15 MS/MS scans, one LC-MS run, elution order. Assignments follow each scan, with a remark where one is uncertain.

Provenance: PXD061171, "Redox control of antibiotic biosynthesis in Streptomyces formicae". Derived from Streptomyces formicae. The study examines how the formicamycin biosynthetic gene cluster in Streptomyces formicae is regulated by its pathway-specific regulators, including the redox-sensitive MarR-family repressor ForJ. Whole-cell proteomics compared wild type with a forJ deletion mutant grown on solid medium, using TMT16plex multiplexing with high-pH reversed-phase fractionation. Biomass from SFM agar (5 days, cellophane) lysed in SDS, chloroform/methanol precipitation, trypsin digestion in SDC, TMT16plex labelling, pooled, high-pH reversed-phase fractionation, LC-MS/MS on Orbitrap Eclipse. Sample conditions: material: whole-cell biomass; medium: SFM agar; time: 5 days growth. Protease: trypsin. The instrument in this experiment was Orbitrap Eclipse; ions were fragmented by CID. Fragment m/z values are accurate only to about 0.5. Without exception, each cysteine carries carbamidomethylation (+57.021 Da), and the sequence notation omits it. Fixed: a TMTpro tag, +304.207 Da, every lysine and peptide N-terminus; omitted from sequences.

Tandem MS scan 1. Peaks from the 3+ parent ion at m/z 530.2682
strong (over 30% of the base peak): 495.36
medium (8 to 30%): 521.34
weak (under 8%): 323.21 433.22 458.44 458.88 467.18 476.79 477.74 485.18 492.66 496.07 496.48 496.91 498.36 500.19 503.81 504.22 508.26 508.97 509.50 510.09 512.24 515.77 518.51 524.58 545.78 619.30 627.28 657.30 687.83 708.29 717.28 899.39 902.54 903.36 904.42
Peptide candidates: no peptide assigned

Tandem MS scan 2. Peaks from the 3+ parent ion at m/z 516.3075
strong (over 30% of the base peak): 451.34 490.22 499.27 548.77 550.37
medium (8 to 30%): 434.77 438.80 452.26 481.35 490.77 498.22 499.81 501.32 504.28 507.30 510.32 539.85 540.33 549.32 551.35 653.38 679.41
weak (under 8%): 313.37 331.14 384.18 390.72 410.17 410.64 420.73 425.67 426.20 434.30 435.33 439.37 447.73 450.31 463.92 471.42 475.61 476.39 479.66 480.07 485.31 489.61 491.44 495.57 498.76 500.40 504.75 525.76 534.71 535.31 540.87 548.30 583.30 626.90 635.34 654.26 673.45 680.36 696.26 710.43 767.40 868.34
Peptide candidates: unassigned

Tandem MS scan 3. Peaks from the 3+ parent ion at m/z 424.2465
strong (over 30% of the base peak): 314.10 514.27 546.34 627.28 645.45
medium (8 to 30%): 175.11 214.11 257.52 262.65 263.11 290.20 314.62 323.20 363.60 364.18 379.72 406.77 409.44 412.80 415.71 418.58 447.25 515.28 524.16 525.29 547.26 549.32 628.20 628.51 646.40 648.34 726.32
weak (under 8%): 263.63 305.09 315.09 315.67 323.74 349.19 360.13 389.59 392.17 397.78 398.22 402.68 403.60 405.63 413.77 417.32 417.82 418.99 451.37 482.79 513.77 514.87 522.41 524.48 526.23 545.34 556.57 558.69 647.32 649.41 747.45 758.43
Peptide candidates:
* HAIRAQDR (outside chance, 25%)
Marked peaks:
175.11 y1
257.52 b2(2+)
290.20 y2
314.10 b3(2+)
323.20 y5(2+)
379.72 y6(2+)
415.71 y7(2+)
645.45 y5
646.40 y5 iso1
758.43 y6

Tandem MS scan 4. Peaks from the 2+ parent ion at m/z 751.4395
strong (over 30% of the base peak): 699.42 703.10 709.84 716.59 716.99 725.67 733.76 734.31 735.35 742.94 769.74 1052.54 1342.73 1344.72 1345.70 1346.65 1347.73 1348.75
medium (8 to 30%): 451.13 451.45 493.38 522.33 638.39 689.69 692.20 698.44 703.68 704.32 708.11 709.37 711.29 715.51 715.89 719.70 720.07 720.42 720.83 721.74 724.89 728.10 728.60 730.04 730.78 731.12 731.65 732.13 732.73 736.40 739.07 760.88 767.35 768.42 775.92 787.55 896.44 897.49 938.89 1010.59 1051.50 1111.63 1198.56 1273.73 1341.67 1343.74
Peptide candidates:
* STLESSAAK (uncertain, 55%)
Marked peaks:
451.13 y1
493.38 b2
522.33 y2
767.35 y5
896.44 y6
1051.50 b8

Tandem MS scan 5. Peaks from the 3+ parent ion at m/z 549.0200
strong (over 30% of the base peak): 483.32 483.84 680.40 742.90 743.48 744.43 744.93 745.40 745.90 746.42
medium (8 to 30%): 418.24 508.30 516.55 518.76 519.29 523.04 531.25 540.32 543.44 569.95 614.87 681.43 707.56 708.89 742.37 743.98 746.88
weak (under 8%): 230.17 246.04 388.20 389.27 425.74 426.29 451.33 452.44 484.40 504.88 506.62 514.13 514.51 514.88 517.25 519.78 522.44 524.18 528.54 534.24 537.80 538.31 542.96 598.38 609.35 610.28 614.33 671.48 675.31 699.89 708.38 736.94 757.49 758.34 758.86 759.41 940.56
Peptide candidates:
* KLDAGTK (outside chance, 25%)
Marked peaks:
451.33 y1
483.32 b3(2+)
518.76 b4(2+)
543.44 prec-18(3+)
609.35 y3
680.40 y4

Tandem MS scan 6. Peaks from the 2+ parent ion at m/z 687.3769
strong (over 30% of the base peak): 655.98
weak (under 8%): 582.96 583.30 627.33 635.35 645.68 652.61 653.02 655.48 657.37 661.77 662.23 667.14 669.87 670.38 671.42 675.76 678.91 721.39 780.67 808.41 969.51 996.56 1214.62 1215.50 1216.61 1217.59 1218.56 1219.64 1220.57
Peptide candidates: not identified

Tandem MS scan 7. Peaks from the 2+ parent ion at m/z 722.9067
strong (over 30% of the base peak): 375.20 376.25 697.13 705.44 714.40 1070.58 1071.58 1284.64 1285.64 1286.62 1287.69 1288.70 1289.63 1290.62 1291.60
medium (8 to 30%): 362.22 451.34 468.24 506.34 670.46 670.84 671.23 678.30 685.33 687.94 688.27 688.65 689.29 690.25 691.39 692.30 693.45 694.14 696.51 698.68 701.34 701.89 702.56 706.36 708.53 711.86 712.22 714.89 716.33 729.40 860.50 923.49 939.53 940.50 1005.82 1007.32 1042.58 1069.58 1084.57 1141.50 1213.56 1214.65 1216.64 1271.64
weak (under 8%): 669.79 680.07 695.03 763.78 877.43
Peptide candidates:
* GGSPLPAADLSR (outside chance, 35%)
Marked peaks:
362.22 b1
375.20 y3
506.34 b3
688.27 a5
716.33 b5
729.40 y7
939.53 y9
1070.58 b9

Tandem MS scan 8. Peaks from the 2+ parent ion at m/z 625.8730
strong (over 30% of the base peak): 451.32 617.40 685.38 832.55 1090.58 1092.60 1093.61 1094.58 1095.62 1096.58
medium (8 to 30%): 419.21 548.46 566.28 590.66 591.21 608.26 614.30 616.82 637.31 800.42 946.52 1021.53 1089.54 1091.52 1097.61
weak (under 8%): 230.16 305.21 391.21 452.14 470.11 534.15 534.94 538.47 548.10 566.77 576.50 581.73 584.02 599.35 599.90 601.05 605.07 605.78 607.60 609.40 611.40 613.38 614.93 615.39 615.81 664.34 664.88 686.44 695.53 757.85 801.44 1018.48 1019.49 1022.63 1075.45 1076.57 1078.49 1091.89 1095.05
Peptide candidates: unidentified

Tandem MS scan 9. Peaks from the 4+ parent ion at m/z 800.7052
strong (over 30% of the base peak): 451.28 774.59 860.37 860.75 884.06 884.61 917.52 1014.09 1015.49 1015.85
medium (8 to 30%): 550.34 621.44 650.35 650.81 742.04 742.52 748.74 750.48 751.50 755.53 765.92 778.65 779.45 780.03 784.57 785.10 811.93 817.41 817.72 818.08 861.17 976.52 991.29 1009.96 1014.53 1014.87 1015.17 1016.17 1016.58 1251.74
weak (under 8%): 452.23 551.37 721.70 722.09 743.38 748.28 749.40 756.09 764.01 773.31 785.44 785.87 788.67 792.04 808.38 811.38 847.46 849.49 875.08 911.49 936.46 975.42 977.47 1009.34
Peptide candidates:
* LVNSEEPGRDKDTLTSVEAVK (probable, 95%)
Marked peaks:
451.28 y1
452.23 y1 iso1
550.34 y2
551.37 y2 iso1
621.44 y3
750.48 y4
751.50 y4 iso1
755.53 b15(3+)
784.57 b16(3+)
817.72 b17(3+)
847.46 b5
849.49 y5
860.75 b18(3+)
884.61 b19(3+)
917.52 b11(2+)
936.46 y6
976.52 b6
977.47 b6 iso1
1251.74 y9

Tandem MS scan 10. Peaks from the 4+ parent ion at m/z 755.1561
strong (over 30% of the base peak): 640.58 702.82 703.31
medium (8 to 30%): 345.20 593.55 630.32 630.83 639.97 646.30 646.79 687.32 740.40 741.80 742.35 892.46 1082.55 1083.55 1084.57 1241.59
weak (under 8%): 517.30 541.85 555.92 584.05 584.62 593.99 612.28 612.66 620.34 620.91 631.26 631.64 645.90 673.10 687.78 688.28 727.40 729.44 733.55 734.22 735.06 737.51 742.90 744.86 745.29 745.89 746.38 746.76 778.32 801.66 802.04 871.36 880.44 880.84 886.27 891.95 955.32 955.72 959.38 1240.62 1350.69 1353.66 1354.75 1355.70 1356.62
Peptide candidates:
* DRPTVLTGDNHPGIGTPGLQAVGDGLR (favoured, 65%)
Marked peaks:
345.20 y3
517.30 y5
593.55 b14(3+)
620.91 y13(2+)
630.83 b9(2+)
646.30 b16(3+)
687.32 y7
1082.55 y11
1240.62 y13
1241.59 b9-18
1353.66 y14
1354.75 y14 iso1

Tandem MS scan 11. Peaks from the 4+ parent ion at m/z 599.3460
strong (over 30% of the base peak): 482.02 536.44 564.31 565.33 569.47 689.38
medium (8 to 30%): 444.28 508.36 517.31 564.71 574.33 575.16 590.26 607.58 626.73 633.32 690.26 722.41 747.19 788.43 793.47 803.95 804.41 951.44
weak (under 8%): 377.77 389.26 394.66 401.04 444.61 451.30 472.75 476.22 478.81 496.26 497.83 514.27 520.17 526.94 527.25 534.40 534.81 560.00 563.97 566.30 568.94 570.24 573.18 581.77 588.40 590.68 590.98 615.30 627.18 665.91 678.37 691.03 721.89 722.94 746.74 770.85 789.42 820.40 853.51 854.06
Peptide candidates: unassigned

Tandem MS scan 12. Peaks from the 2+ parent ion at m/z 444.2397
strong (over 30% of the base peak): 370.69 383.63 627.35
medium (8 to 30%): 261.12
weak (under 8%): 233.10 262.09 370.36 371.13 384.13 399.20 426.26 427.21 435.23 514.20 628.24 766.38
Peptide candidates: unassigned

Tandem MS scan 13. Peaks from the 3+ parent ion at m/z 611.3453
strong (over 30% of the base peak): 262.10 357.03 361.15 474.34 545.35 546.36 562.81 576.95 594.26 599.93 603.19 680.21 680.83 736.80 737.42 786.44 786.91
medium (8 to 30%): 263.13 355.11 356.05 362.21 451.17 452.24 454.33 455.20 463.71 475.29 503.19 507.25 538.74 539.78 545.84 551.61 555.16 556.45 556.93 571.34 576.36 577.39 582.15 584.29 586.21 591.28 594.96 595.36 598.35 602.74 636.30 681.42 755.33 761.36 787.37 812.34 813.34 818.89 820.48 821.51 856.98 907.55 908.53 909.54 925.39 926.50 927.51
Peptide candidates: no confident match

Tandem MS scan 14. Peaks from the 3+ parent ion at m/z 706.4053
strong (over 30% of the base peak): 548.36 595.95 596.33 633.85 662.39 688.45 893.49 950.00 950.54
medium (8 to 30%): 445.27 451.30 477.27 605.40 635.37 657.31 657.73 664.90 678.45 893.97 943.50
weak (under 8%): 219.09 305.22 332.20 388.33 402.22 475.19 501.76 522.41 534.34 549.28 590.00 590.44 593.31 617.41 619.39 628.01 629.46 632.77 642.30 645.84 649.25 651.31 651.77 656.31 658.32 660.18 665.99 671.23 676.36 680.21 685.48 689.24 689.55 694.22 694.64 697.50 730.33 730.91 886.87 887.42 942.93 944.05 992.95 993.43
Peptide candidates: unidentified

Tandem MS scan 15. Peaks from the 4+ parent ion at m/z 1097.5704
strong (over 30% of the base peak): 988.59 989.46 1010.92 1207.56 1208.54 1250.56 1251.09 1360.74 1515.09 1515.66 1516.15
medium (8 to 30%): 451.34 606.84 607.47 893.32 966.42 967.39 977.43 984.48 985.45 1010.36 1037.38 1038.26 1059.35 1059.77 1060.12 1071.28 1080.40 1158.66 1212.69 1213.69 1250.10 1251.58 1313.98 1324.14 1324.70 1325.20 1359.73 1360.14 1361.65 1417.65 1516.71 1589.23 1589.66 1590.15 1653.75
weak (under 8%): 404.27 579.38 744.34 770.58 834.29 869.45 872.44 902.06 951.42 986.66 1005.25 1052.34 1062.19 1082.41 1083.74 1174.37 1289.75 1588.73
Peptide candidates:
* VIGPVVDVEFPVDAM[Oxidation]PEIYNALHVQVDDPAEEGAK (probable, 90%)
Marked peaks:
404.27 b1
451.34 y1
579.38 y3
606.84 b9(2+)
770.58 b5
869.45 b6
984.48 b7
988.59 y7-17
989.46 y7-17 iso1
1010.36 y25(3+)
1059.35 y26(3+)
1080.40 y17(2+)
1083.74 b8
1212.69 b9
1250.56 y20(2+)
1324.14 y21(2+)
1359.73 b10
1515.09 y25(2+)
1588.73 y26(2+)